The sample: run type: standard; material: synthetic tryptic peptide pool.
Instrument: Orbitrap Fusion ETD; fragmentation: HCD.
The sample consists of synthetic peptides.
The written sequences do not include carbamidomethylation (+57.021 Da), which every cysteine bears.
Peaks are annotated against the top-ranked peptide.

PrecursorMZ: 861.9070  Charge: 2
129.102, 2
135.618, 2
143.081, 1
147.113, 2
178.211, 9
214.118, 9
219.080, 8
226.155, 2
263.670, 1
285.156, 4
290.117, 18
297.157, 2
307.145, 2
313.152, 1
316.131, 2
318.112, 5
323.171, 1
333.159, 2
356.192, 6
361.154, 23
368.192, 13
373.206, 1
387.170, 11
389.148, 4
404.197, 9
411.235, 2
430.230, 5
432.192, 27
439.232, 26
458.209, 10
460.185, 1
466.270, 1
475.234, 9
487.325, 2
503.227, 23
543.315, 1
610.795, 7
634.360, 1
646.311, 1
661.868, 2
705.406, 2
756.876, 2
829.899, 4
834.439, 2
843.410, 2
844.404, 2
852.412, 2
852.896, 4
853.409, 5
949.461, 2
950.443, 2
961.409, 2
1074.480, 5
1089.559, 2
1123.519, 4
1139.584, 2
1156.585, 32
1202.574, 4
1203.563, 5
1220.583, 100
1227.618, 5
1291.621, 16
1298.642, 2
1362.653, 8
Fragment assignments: y1 +K (147.113), y4 +NLI (487.325), y5 +M(+15.99) (634.360), y6 +A (705.406), y7 +E (834.439), y8 +D (949.461), y8++ (475.234), y10 +SS (1123.519), y11 +P (1220.583), y11++ (610.795), y12 +A (1291.621), y12++ (646.311), y13 +A (1362.653), b4 (361.154), b5 +A (432.192), b6 +A (503.227), y1-H2O (129.102), y11-CH4SO (1156.585), y11-H2O (1202.574), y11-NH3 (1203.563), y12-CH4SO (1227.618), y13-CH4SO (1298.642), a4 (333.159), a5 (404.197), precursor-CH4SO++ (829.899), precursor-H2O++ (852.896), int AA (143.081), int AM(+15.99) (219.080), precursor-H2O++ iso1 (853.409)
Leading candidate: SAAMAAPSSDEAM(+15.99)NLIK, probability 98%
Modified residues: oxidation on M13
Precursor error: +1.8 ppm
Matched intensity: 66%
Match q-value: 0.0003
Measured neutral mass: 1721.799 Da
Termini: one end was not made by the enzyme